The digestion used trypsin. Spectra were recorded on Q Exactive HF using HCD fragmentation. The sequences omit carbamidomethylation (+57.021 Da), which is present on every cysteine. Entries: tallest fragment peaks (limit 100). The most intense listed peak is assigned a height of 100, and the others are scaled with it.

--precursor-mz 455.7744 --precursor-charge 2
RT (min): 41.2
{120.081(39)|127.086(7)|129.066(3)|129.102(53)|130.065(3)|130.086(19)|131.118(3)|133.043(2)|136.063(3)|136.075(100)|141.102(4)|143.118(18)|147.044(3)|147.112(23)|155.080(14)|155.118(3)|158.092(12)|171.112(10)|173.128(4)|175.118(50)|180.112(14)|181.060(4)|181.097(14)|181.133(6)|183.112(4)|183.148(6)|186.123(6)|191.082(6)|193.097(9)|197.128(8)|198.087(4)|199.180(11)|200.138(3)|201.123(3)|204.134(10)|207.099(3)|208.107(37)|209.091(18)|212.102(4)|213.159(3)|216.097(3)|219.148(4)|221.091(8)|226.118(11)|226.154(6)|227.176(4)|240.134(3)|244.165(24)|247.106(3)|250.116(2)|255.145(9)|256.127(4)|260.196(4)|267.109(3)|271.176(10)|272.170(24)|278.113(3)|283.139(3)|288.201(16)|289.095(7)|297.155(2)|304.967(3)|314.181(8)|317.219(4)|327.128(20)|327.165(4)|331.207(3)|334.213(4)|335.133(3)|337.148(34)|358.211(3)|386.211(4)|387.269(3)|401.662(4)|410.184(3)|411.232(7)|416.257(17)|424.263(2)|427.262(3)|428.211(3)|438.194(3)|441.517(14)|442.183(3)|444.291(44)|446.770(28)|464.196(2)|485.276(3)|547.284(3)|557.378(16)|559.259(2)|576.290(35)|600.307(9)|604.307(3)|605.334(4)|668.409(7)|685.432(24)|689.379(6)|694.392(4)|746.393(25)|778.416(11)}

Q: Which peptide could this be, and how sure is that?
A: QPQLGVLR
How sure: secure, 99%

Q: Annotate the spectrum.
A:
175.118: y1
288.201: y2
387.269: y3
444.291: y4
557.378: y5
685.432: y6
226.118: b2
158.092: y1-NH3
271.176: y2-NH3
427.262: y4-NH3
668.409: y6-NH3
208.107: b2-H2O
209.091: b2-NH3
337.148: b3-NH3
605.334: b6-H2O
446.770: p-H2O++

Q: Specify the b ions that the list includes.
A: b2.

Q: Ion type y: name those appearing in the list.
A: y1, y2, y3, y4, y5 and y6.

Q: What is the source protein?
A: Denticleless protein homolog (Dtl, Q3TLR7), residues 9 to 16.